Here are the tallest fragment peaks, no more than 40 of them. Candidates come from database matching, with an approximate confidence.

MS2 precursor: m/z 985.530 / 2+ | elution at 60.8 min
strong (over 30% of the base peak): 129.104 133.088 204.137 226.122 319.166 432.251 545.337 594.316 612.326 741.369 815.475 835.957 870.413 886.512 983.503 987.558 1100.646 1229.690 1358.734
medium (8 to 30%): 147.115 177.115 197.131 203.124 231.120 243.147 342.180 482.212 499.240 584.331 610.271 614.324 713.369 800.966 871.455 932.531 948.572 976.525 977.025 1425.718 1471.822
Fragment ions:
y1 +K	147.12
y2 +G	204.14
y3 +D	319.17
y4 +I	432.25
y5 +I	545.34
y8 +GNV	815.48
y9 +A	886.51
y10 +T	987.56
y11 +I	1100.65
y12 +E	1229.69
y13 +E	1358.73
y14 +L	1471.82
b4	499.24
b5 +L	612.33
b6 +E	741.37
b7 +E	870.41
b8 +I	983.50
b13	1425.72
b13++	713.37
y1-H2O	129.10
b4-NH3	482.21
b5-H2O	594.32
a5	584.33
p-H2O++	976.53
p-NH3++	977.03
NK internal	243.15
AGNV internal	342.18
Proposed sequence: C(pyrocam)LNKLEEITAGNVIIDGK (70%)

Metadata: Sample conditions: material: bacterial cells; medium: meat simulation medium; time: exponential growth phase. Peptides were produced with trypsin as the protease. MS/MS on Q Exactive HF-X, fragmentation by HCD.